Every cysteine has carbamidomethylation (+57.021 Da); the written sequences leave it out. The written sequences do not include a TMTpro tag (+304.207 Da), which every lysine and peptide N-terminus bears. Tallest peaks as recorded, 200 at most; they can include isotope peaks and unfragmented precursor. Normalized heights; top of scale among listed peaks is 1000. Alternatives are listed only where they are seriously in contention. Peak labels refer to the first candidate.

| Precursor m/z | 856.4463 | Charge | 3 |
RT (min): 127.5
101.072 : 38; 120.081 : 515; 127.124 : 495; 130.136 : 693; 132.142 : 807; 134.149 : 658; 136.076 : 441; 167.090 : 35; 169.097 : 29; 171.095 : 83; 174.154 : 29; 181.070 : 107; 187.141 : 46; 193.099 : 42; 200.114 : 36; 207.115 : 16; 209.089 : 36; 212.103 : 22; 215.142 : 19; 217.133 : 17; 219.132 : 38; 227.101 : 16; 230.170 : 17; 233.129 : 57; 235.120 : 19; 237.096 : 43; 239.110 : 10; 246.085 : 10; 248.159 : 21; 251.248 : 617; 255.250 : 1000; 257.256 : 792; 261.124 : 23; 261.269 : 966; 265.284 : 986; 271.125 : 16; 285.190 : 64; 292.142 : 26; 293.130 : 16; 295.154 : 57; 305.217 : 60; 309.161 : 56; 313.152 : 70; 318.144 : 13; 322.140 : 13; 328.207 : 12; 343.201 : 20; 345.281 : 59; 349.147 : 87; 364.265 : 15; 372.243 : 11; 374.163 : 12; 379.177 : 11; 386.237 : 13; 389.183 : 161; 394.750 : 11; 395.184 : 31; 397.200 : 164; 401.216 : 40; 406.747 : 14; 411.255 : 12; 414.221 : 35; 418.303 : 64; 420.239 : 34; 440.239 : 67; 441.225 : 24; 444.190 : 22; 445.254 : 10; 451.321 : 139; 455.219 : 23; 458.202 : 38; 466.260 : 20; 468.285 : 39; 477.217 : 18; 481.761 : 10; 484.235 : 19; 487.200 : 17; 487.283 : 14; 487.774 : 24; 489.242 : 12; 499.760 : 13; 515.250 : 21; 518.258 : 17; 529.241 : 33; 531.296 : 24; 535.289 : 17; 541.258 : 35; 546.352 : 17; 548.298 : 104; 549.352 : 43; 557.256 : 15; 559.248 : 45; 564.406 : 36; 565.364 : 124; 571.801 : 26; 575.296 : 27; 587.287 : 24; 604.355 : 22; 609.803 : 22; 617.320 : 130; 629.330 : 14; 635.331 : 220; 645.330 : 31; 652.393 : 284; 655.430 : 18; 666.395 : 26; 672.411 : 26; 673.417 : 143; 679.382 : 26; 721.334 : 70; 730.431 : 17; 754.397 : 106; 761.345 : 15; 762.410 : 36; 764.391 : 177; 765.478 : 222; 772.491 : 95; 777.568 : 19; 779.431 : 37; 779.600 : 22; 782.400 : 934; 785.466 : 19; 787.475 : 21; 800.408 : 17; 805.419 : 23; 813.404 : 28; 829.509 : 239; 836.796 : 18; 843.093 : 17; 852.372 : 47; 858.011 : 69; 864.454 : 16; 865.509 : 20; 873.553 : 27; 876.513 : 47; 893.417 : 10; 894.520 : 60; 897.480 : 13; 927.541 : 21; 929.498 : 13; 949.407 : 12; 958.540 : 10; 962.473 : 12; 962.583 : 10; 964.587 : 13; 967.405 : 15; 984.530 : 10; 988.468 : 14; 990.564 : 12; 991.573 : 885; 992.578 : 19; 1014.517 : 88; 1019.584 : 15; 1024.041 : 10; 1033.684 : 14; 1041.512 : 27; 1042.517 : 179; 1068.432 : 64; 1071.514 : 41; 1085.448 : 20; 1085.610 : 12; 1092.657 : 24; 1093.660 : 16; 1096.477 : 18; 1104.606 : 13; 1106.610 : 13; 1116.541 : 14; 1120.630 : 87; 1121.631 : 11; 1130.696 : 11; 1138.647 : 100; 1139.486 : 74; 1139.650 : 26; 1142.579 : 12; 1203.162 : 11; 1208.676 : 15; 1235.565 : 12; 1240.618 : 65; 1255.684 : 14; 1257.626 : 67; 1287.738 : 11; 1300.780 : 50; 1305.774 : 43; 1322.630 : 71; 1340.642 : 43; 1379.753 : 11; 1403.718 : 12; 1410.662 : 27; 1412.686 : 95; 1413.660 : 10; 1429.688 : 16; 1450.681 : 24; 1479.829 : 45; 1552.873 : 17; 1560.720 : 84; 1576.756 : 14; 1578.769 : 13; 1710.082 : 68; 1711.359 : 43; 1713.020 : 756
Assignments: 451.32 [y1 +K], 565.36 [y2 +N], 652.39 [y3 +S], 765.48 [y4 +L], 894.52 [y5 +E], 991.57 [y6 +P], 1138.65 [y7 +F], 420.24 [b1 +D], 548.30 [b2 +Q], 635.33 [b3 +S], 782.40 [b4 +F], 1042.52 [b6 +PY], 1429.69 [b10], 1576.76 [b11 +F], 876.51 [y5-H2O], 487.28 [y6-H2O++], 487.77 [y6-NH3++], 1120.63 [y7-H2O], 1379.75 [y10-H2O], 617.32 [b3-H2O], 764.39 [b4-H2O], 1340.64 [b9-H2O], 1014.52 [a6], 389.18 [PYQ internal], 541.26 [PELSN internal], 101.07 [imm(Q)], 120.08 [imm(F)], 136.08 [imm(Y)], 127.12 [reporter ion], 130.14 [reporter ion], 132.14 [reporter ion], 134.15 [reporter ion], 992.58 [y6 M+1], 1121.63 [y7-H2O M+1], 1139.65 [y7 M+1]
Peptide: DQSFPYQSTAFPELSNK 99%
Precursor error: -1.2 ppm
Explained intensity: 43%
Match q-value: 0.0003
Precursor neutral mass: 2566.317 Da
Termini: one end was not made by the enzyme

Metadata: The analysed material came from Cricetulus griseus. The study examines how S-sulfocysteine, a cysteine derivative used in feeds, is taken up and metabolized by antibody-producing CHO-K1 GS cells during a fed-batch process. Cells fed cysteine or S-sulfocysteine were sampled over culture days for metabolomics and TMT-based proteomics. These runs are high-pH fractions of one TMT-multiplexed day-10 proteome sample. The digest was prepared with trypsin. Spectra were acquired on timsTOF Pro.